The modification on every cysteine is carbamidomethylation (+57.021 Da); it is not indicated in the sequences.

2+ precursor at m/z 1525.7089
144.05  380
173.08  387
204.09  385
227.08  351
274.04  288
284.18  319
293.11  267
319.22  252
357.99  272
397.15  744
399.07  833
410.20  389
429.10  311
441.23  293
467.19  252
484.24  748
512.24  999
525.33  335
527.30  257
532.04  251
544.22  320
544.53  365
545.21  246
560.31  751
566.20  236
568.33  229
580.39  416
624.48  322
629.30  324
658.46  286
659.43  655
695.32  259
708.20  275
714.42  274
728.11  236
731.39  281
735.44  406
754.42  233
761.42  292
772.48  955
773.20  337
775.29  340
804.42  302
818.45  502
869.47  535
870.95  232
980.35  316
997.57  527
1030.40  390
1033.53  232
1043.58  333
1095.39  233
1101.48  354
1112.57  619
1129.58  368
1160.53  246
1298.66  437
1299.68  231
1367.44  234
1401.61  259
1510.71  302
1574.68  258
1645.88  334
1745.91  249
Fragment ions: 319.22 [y3] | 624.48 [y6] | 761.42 [y7] | 818.45 [y8] | 399.07 [b4] | 512.24 [b5] | 659.43 [b6] | 772.48 [b7] | 1129.58 [b10] | 754.42 [b7-H2O] | 997.57 [b9-H2O] | 1112.57 [b10-NH3]
First choice: DPEGLFLQDNIVAEFSVDENGHM(ox)SATAK (0.90)
Mods: oxidation on M23; Calculated monoisotopic mass: 3049.3975 Da; Explained intensity: 27%; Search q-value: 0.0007

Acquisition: Digestion was done with trypsin. Which fragmentation method? HCD. Low-resolution MS/MS; allow 0.5 m/z on fragment masses.